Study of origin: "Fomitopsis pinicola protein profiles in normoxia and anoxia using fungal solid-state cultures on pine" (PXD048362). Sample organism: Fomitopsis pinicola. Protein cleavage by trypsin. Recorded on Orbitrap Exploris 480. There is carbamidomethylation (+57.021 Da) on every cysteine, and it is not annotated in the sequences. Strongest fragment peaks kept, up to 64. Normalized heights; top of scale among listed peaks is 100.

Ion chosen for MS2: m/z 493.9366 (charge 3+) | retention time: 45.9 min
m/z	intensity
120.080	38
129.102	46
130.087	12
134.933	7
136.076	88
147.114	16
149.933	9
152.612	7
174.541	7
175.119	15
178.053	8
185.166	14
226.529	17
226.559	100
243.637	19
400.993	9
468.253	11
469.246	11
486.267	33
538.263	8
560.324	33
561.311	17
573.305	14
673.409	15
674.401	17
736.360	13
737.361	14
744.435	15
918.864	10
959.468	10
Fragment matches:
mz,ion
147.114,y1 +K
486.267,y5
243.637,y5++
573.305,y6 +S
736.360,y7 +Y
560.324,b6
673.409,b7 +L
744.435,b8 +A
129.102,y1-H2O
130.087,y1-NH3
469.246,y5-NH3
120.080,imm F
136.076,imm Y
Match: KGGVFALAYSPAGNK (90%)
Molecular formula: C68H106N18O19
Calculated mass: 1478.7882 Da
Matched intensity: 56%
Cleavages seen: 6 of 14
Protein match: Uncharacterized protein (FOMPIDRAFT_54144, S8FCH9)
Measured neutral mass: 1478.788 Da
Order not shown by the fragments: K1-A6, P11-N14